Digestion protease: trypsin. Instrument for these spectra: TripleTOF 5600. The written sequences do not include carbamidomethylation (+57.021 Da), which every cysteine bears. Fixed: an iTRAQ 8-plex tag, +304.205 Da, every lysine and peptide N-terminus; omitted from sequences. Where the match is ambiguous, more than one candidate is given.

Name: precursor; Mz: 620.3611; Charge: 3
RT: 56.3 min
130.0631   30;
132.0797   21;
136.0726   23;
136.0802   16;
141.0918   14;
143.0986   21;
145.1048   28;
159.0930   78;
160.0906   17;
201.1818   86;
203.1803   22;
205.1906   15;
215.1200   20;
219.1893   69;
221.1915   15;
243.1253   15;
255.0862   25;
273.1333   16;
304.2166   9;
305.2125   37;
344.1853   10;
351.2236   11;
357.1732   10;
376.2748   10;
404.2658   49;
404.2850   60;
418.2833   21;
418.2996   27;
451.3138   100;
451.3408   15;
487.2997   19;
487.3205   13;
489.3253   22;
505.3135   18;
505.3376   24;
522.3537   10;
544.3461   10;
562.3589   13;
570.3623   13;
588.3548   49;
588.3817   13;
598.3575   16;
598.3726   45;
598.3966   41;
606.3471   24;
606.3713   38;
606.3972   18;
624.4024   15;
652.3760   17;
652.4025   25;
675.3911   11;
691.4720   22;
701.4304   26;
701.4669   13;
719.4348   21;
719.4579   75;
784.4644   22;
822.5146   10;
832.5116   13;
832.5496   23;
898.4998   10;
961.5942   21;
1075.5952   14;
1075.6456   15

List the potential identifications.
1. VTTLLENWFK | confident

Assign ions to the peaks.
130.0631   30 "unassigned";
132.0797   21 "unassigned";
136.0726   23 "unassigned";
136.0802   16 "unassigned";
141.0918   14 "unassigned";
143.0986   21 "unassigned";
145.1048   28 "unassigned";
159.0930   78 "imm. W";
160.0906   17 "unassigned";
201.1818   86 "unassigned";
203.1803   22 "unassigned";
205.1906   15 "unassigned";
215.1200   20 "unassigned";
219.1893   69 "unassigned";
221.1915   15 "unassigned";
243.1253   15 "unassigned";
255.0862   25 "unassigned";
273.1333   16 "unassigned";
304.2166   9 "unassigned";
305.2125   37 "cleaved tag";
344.1853   10 "unassigned";
351.2236   11 "unassigned";
357.1732   10 "unassigned";
376.2748   10 "unassigned";
404.2658   49 "unassigned";
404.2850   60 "b1+";
418.2833   21 "unassigned";
418.2996   27 "unassigned";
451.3138   100 "y1+";
451.3408   15 "unassigned";
487.2997   19 "unassigned";
487.3205   13 "b2-H2O+";
489.3253   22 "unassigned";
505.3135   18 "unassigned";
505.3376   24 "b2+";
522.3537   10 "unassigned";
544.3461   10 "unassigned";
562.3589   13 "unassigned";
570.3623   13 "unassigned";
588.3548   49 "b3-H2O+";
588.3817   13 "unassigned";
598.3575   16 "unassigned";
598.3726   45 "unassigned";
598.3966   41 "y2+";
606.3471   24 "unassigned";
606.3713   38 "b3+";
606.3972   18 "unassigned";
624.4024   15 "unassigned";
652.3760   17 "unassigned";
652.4025   25 "unassigned";
675.3911   11 "unassigned";
691.4720   22 "a4+";
701.4304   26 "unassigned";
701.4669   13 "b4-H2O+";
719.4348   21 "unassigned";
719.4579   75 "b4+";
784.4644   22 "y3+";
822.5146   10 "unassigned";
832.5116   13 "unassigned";
832.5496   23 "b5+";
898.4998   10 "y4+";
961.5942   21 "b6+";
1075.5952   14 "unassigned";
1075.6456   15 "b7+"